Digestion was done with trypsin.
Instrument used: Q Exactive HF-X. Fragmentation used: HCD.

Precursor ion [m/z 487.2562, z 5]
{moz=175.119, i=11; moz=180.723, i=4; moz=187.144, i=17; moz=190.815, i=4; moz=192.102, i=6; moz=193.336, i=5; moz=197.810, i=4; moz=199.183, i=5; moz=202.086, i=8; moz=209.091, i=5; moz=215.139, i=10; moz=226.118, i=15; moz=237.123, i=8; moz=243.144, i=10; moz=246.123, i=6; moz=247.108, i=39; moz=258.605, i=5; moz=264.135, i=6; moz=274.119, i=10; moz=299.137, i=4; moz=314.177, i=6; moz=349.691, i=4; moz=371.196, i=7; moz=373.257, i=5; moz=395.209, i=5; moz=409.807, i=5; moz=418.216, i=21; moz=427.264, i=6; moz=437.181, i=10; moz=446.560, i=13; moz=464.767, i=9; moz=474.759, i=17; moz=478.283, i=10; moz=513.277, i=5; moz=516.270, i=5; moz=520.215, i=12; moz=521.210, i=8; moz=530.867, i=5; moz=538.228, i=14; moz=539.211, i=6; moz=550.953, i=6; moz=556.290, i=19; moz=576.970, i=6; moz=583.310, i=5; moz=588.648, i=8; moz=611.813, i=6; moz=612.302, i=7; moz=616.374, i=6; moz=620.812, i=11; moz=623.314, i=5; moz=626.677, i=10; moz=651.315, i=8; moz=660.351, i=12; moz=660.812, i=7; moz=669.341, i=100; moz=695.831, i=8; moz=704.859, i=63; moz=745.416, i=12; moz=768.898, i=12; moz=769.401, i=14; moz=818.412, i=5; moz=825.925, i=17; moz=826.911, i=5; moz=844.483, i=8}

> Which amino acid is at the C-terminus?
R = arginine.

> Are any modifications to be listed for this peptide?
No, nothing to report.

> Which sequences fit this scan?
QYYTLLNKAPEYLHRFYGR
Conf.: 0.99
Next best: none found

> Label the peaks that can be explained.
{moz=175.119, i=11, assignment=y1+; moz=180.723, i=4, assignment=unassigned; moz=187.144, i=17, assignment=int(TL-CO); moz=190.815, i=4, assignment=unassigned; moz=192.102, i=6, assignment=unassigned; moz=193.336, i=5, assignment=unassigned; moz=197.810, i=4, assignment=unassigned; moz=199.183, i=5, assignment=unassigned; moz=202.086, i=8, assignment=unassigned; moz=209.091, i=5, assignment=unassigned; moz=215.139, i=10, assignment=int(TL); moz=226.118, i=15, assignment=unassigned; moz=237.123, i=8, assignment=unassigned; moz=243.144, i=10, assignment=int(NK); moz=246.123, i=6, assignment=unassigned; moz=247.108, i=39, assignment=unassigned; moz=258.605, i=5, assignment=unassigned; moz=264.135, i=6, assignment=a2+; moz=274.119, i=10, assignment=b2-H2O+; moz=299.137, i=4, assignment=unassigned; moz=314.177, i=6, assignment=unassigned; moz=349.691, i=4, assignment=y5++; moz=371.196, i=7, assignment=y8+++; moz=373.257, i=5, assignment=unassigned; moz=395.209, i=5, assignment=y3+; moz=409.807, i=5, assignment=unassigned; moz=418.216, i=21, assignment=y6++; moz=427.264, i=6, assignment=int(LNKA); moz=437.181, i=10, assignment=b3-H2O+; moz=446.560, i=13, assignment=y10+++; moz=464.767, i=9, assignment=unassigned; moz=474.759, i=17, assignment=y7++; moz=478.283, i=10, assignment=unassigned; moz=513.277, i=5, assignment=unassigned; moz=516.270, i=5, assignment=unassigned; moz=520.215, i=12, assignment=unassigned; moz=521.210, i=8, assignment=unassigned; moz=530.867, i=5, assignment=unassigned; moz=538.228, i=14, assignment=b4-H2O+; moz=539.211, i=6, assignment=b4-NH3+; moz=550.953, i=6, assignment=y13+++; moz=556.290, i=19, assignment=y8++; moz=576.970, i=6, assignment=unassigned; moz=583.310, i=5, assignment=unassigned; moz=588.648, i=8, assignment=y14+++; moz=611.813, i=6, assignment=y9-H2O++; moz=612.302, i=7, assignment=y9-NH3++; moz=616.374, i=6, assignment=unassigned; moz=620.812, i=11, assignment=y9++; moz=623.314, i=5, assignment=unassigned; moz=626.677, i=10, assignment=unassigned; moz=651.315, i=8, assignment=b5-H2O+; moz=660.351, i=12, assignment=unassigned; moz=660.812, i=7, assignment=unassigned; moz=669.341, i=100, assignment=y10++; moz=695.831, i=8, assignment=unassigned; moz=704.859, i=63, assignment=y11++; moz=745.416, i=12, assignment=unassigned; moz=768.898, i=12, assignment=y12++; moz=769.401, i=14, assignment=y12++ isotope; moz=818.412, i=5, assignment=y6-NH3+; moz=825.925, i=17, assignment=y13++; moz=826.911, i=5, assignment=unassigned; moz=844.483, i=8, assignment=unassigned}

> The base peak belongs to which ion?
m/z 669.341 is identified as y10++, representing the last 10 residues (PEYLHRFYGR), charge 2+.

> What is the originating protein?
Ras GTPase-activating protein-binding protein 2 (G3bp2, P97379), residues 18 to 36.

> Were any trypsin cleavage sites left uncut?
2 found, after K8 and R15.